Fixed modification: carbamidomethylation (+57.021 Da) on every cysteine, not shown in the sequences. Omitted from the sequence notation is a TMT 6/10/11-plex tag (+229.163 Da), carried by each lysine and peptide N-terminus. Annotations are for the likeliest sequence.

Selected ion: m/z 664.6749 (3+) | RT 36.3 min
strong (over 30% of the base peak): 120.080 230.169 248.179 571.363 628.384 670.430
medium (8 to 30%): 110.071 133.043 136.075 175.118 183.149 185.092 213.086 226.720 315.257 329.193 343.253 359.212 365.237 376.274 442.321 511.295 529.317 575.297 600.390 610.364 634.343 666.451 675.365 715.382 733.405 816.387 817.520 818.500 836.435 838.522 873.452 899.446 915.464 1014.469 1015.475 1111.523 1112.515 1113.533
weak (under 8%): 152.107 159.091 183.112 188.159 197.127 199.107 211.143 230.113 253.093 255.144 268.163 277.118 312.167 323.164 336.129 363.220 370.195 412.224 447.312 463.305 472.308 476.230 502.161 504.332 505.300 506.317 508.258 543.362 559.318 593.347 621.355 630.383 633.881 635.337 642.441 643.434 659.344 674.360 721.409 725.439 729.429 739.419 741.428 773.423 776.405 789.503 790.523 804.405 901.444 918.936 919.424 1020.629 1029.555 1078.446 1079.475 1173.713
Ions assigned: 120.08 -> imm. F, 133.04 -> imm. C(cam), 175.12 -> y1+, 230.17 -> whole tag, 255.14 -> y2-NH3+, 312.17 -> y3-NH3+, 315.26 -> a1+, 329.19 -> y3+, 343.25 -> b1+, 412.22 -> y4-CH4SO+, 442.32 -> b2+, 476.23 -> y4+, 502.16 -> int(PDCE), 511.30 -> y5-CH4SO+, 543.36 -> a3+, 571.36 -> b3+, 575.30 -> y5+, 610.36 -> y6-CH4SO+, 642.44 -> a4+, 643.43 -> a4+ isotope, 670.43 -> b4+, 674.36 -> y6+, 789.50 -> a5+, 816.39 -> y14-H2O++, 817.52 -> b5+, 899.45 -> y8-CH4SO+, 1014.47 -> y9-CH4SO+, 1015.48 -> y9-CH4SO+ isotope, 1029.56 -> b7+, 1078.45 -> y9+, 1111.52 -> y10-CH4SO+
Possible sequences: {"LVEVFPDCEVVM(+15.99)GPR": "confident"}
Modifications: oxidation on M12; Molecular formula: C85[13C]4H143N20[15N]O26S2; Error: -1.5 ppm; Intensity explained: 44%; Cleavages seen: 12 of 14; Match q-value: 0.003; Neutral mass: 1991.003 Da; Order not fixed by the main ion series: C8-E9, G13-P14

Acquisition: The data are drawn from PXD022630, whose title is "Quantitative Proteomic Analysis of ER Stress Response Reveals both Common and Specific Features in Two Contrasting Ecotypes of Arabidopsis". Sample: Arabidopsis thaliana. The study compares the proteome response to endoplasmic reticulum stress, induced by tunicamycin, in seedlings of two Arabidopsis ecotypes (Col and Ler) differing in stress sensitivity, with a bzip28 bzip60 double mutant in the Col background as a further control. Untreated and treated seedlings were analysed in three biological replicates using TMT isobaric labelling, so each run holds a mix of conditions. Enzyme: trypsin. These are HCD spectra acquired on Q Exactive.